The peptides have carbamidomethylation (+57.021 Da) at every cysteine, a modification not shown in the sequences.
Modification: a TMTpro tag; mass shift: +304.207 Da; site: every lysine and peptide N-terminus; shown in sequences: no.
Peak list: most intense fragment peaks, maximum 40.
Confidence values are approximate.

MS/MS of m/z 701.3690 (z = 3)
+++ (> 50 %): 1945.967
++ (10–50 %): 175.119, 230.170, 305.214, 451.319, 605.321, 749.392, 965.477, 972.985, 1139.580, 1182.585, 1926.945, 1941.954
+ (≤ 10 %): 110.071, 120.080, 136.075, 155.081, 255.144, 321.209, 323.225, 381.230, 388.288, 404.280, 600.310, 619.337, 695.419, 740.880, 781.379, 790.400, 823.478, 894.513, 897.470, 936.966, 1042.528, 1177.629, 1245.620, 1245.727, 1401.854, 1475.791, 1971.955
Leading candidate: QGDQGIPGEAGAPGLVGPR + a sodium ion in place of a proton (+21.982 Da) (site open) (low)
Observed mass: 2101.085 Da
What each peak is:
  175.119 y1
  255.144 y2-NH3
  305.214 intact tag
  600.310 y13²⁺
  605.321 b3
  695.419 y7
  740.880 y16-NH3²⁺
  749.392 y16²⁺
  790.400 b5
  823.478 y9
  894.513 y10
  1182.585 y13-NH3

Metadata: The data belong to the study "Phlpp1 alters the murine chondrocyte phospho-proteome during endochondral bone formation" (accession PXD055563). organism=Mus musculus. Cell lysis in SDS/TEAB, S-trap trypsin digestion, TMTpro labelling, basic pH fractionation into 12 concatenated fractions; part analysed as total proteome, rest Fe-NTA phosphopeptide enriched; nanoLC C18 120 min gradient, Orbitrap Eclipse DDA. Digested with trypsin.